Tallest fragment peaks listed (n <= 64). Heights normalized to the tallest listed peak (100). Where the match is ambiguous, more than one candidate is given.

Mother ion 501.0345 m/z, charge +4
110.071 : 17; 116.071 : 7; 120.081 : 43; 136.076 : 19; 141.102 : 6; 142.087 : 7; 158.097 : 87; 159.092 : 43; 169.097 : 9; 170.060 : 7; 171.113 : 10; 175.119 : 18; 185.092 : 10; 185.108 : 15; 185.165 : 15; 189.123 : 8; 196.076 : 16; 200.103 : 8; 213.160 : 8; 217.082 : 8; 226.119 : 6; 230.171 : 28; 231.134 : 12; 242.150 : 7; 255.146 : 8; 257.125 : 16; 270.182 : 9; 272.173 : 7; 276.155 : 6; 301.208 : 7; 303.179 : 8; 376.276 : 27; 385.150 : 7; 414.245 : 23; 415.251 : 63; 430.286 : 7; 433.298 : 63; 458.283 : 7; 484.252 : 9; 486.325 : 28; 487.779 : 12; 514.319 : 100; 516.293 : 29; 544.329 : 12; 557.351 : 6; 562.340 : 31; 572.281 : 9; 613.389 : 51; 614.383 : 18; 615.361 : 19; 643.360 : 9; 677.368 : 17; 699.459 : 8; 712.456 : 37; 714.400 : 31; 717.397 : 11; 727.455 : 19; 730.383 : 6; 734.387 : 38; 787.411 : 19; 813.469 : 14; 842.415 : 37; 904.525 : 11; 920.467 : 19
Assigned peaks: 376.276 is y1+ +K(+229.16), 433.298 is y2+ +G, 562.340 is y3+ +E, 677.368 is y4+ +D, 734.387 is y5+ +G, 920.467 is y6+ +W, 301.208 is b1+ +(+229.16)-A, 415.251 is b2+ +N, 514.319 is b3+ +V, 613.389 is b4+ +V, 712.456 is b5+ +V, 544.329 is y3-H2O+, 486.325 is a3+, 171.113 is int. IG, 185.165 is int. VI-CO, 200.103 is int. AQ, 213.160 is int. VI, 242.150 is int. IGA, 257.125 is int. GAQ, 270.182 is int. VIG, 159.092 is imm(W), 230.171 is cleaved tag, 614.383 is b4+ iso1
Peptide: (+229.16)-ANVVVIGAQWGDEGK(+229.16)
Conf.: firm, 99%
Elemental formula: C84[13C]8H147N21[15N]2O26
Calculated monoisotopic mass: 2000.1097 Da
Explained intensity: 51%
Backbone bonds with an ion: 11 of 14
Observed mass: 2000.109 Da
Order not fixed by the main ion series: I6-Q9

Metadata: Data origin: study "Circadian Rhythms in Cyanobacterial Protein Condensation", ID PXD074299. In terms of species, the sample is from Synechococcus elongatus PCC 7942 = FACHB-805. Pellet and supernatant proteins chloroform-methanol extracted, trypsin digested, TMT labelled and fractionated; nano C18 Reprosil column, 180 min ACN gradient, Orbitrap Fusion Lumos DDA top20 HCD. Digested with trypsin. Fragment spectra were generated by HCD and measured on Orbitrap Fusion Lumos.